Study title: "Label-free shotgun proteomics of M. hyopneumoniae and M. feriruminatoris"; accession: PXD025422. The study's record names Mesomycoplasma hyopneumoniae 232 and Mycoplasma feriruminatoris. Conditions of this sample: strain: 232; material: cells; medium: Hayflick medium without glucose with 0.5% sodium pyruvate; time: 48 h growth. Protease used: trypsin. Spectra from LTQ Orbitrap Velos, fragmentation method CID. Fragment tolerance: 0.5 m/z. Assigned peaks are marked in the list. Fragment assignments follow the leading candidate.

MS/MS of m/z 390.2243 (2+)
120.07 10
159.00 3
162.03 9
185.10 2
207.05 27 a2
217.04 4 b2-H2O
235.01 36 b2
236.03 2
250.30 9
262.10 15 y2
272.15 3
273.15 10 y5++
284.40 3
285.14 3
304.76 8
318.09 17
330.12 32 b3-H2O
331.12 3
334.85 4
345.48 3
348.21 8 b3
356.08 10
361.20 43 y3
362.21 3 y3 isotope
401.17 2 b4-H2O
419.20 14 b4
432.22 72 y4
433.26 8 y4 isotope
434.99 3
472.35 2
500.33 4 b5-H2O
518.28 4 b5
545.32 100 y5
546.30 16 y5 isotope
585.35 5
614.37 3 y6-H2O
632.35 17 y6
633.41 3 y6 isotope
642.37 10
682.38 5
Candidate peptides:
1) FSLAVSR	firm
Modifications: none | Molecular formula: C35H58N10O10 | Calculated monoisotopic mass: 778.4337 Da | Precursor mass error: +0.4 ppm | Intensity explained: 79% | Cleavages seen: 5 of 6 | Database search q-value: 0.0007 | Protein: Single-stranded DNA-binding protein (mhp306, Q600Z7) | Residues: 28-34